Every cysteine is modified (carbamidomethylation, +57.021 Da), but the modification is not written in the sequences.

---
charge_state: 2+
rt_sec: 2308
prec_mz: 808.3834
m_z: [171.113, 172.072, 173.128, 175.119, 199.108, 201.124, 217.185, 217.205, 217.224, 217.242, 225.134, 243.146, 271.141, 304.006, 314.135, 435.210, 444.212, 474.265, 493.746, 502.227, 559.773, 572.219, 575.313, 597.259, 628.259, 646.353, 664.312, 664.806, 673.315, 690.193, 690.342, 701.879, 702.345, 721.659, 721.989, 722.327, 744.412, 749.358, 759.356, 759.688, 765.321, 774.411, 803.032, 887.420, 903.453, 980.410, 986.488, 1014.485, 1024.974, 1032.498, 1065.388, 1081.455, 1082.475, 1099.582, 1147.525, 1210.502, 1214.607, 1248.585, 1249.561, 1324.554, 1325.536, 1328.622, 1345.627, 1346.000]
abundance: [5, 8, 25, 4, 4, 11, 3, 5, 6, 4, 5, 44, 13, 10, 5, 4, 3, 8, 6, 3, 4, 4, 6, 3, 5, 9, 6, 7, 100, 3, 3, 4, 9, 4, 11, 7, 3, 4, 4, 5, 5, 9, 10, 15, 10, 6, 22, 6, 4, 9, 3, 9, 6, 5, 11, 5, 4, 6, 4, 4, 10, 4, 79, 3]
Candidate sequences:
1. GGGVPTDEEQATGLER (confidence 0.99)
Modifications: none; Error: +2.3 ppm; Explained intensity: 56%; From protein: Cytochrome c oxidase subunit 5B, mitochondrial (COX5B, P00428); Specificity: one end was not made by the enzyme; Order not fixed by the main ion series: G13-E15
Peak assignments: int. GL 171.113; b3 172.072; y1 175.119; int. PT 199.108; a4 243.146; b4 271.141; int. PTD 314.135; y4 474.265; int. PTDEE 572.219; y5 575.313; y6 646.353; y12-H2O++ 664.312; y12-NH3++ 664.806; y12++ 673.315; y7 774.411; y8 903.453; y9-H2O 1014.485; y9 1032.498; y10 1147.525; y11 1248.585; y12 1345.627

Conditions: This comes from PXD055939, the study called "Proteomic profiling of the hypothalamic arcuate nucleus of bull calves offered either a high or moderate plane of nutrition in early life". The sample was prepared from Bos taurus. The digesting enzyme was trypsin. Run on Q Exactive HF, fragmented with HCD.